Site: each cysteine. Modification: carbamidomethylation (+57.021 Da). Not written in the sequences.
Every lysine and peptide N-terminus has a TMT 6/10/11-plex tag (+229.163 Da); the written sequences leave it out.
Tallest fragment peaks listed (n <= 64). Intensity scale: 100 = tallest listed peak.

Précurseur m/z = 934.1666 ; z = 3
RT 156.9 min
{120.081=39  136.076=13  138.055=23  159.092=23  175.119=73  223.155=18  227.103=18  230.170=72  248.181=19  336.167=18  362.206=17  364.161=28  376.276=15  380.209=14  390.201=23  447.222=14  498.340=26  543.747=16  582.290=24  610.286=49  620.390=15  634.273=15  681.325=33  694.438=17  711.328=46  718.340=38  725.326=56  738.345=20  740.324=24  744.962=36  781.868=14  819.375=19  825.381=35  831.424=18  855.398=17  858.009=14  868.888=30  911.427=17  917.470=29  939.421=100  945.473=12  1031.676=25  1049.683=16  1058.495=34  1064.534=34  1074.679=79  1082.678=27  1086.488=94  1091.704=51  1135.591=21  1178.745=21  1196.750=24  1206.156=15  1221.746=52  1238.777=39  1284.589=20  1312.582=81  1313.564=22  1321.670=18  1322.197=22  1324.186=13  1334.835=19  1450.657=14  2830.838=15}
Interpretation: CGYAGSNFPEHIFPALVGRPIIR
Match probability: 0.99
Chemical formula: C126[13C]4H199N34[15N]O32S | Precursor error: -2.4 ppm | Cleavages seen: 14 of 22 | From protein: Actin-related protein 2 (ACTR2, P61160) | Location: 20-42 | Neutral mass: 2799.478 Da | Residues whose order the peaks leave open: P9-E10, P14-R19, P20-I22
Peak labels: 175.119: y1, 498.340: y4, 1091.704: y10, 1238.777: y11, 744.962: y13²⁺, 858.009: y15²⁺, 1206.156: y22²⁺, 390.201: b1, 447.222: b2, 610.286: b3, 681.325: b4, 738.345: b5, 825.381: b6, 939.421: b7, 1086.488: b8, 1312.582: b10, 725.326: b11²⁺, 781.868: b12²⁺, 855.398: b13²⁺, 694.438: y6-NH3, 1074.679: y10-NH3, 1221.746: y11-NH3, 1334.835: y12-NH3, 362.206: a1, 582.290: a3, 911.427: a7, 1058.495: a8, 1284.589: a10, 227.103: int PE, 364.161: int PEH, 120.081: F immonium, 136.076: Y immonium, 230.170: tag ion

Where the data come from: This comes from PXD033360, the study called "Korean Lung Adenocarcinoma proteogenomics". Organism: Homo sapiens. Enzyme: trypsin. Note that the data were acquired on Q Exactive with HCD fragmentation.